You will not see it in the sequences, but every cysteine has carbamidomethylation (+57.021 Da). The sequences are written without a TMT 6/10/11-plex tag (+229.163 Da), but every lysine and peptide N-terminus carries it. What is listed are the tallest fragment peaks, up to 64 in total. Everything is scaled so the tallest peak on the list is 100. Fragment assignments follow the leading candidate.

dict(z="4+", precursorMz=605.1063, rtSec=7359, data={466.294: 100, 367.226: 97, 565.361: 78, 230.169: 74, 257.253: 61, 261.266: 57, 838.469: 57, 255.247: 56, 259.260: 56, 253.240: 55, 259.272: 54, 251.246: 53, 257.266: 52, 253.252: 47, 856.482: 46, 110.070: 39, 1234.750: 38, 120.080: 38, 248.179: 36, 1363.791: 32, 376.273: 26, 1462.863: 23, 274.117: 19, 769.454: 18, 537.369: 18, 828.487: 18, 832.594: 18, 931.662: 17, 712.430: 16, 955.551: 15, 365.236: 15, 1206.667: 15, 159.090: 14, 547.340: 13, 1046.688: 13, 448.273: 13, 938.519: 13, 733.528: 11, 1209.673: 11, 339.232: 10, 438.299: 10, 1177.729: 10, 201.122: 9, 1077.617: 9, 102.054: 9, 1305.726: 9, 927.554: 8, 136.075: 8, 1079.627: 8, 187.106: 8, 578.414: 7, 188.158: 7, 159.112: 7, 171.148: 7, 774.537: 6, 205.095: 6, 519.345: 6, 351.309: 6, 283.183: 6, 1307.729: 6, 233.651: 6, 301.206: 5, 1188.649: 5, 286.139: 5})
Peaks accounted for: 466.29 is b2; 367.23 is b1; 565.36 is b3; 230.17 is cleaved tag; 838.47 is b6-H2O; 856.48 is b6; 110.07 is imm H; 1234.75 is y7; 120.08 is imm F; 1363.79 is y8; 376.27 is y1; 1462.86 is y9; 769.45 is b5; 537.37 is a3; 828.49 is a6; 832.59 is y3; 931.66 is y4; 712.43 is b4; 955.55 is b7; 1046.69 is y5; 733.53 is y2; 339.23 is a1; 438.30 is a2; 1177.73 is y6; 102.05 is imm E; 927.55 is a7; 187.11 is int(SV); 159.11 is int(SV-CO); 205.10 is int(FG); 283.18 is b3^2; 233.65 is b2^2; 286.14 is int(VEG)
Suggested sequence: HVVFGSVVEGMDVVKK - near certain
Calculated mass: 2416.4121 Da
Precursor mass error: -6.6 ppm
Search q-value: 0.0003
Source protein: Peptidyl-prolyl cis-trans isomerase (MGAL_10B026660, A0A8B6BIH5)
Taxon: Mytilus galloprovincialis

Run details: Origin (species): Mytilus galloprovincialis. Recorded for this sample: material: oocytes; multiplexed conditions: seawater control, DMSO 1.5 M, ethylene glycol 1.5 M, each cryoprotectant with flash freezing or monitored slow freezing; fraction: 7. Peptides were generated by digestion with trypsin. Analysis was carried out on LTQ Orbitrap Elite.